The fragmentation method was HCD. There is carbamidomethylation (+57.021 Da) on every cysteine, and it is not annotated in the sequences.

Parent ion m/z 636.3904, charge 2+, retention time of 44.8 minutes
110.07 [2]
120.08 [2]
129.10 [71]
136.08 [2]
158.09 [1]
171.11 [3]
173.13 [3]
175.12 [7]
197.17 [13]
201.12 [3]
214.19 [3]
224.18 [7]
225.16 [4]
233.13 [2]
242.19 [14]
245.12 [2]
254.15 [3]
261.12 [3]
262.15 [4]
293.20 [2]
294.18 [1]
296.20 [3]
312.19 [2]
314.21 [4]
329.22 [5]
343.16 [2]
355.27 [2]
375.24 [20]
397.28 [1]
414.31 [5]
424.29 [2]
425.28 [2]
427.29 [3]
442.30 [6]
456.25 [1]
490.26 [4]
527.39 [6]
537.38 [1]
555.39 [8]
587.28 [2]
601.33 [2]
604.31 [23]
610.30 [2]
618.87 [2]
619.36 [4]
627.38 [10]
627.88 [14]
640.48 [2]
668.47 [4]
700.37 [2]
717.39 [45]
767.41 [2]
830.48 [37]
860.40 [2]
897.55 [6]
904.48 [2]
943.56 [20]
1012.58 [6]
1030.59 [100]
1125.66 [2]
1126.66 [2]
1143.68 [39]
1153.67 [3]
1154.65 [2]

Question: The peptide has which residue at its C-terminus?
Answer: Arginine (R).

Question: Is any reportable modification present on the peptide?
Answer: No, none to report.

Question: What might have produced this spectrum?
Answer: KLSLLLNDISR, probability 99%

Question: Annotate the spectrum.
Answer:
- y1, 175.12
- y2, 262.15
- y3, 375.24
- y4, 490.26
- y5, 604.31
- y6, 717.39
- y7, 830.48
- y8, 943.56
- y9, 1030.59
- y10, 1143.68
- b2, 242.19
- b3, 329.22
- b4, 442.30
- b5, 555.39
- b6, 668.47
- b8, 897.55
- y1-NH3, 158.09
- y2-NH3, 245.12
- y5-NH3, 587.28
- y6-NH3, 700.37
- y9-H2O, 1012.58
- y10-H2O, 1125.66
- y10-NH3, 1126.66
- b2-H2O, 224.18
- b2-NH3, 225.16
- b3-NH3, 312.19
- b4-H2O, 424.29
- b4-NH3, 425.28
- b5-H2O, 537.38
- a2, 214.19
- a4, 414.31
- a5, 527.39
- a6, 640.48
- precursor-H2O^2+, 627.38
- precursor-NH3^2+, 627.88
- internal LS-CO, 173.13
- internal LS, 201.12
- internal LSL-H2O, 296.20
- internal LSL, 314.21
- internal LND, 343.16
- internal LSLL, 427.29
- internal LLND, 456.25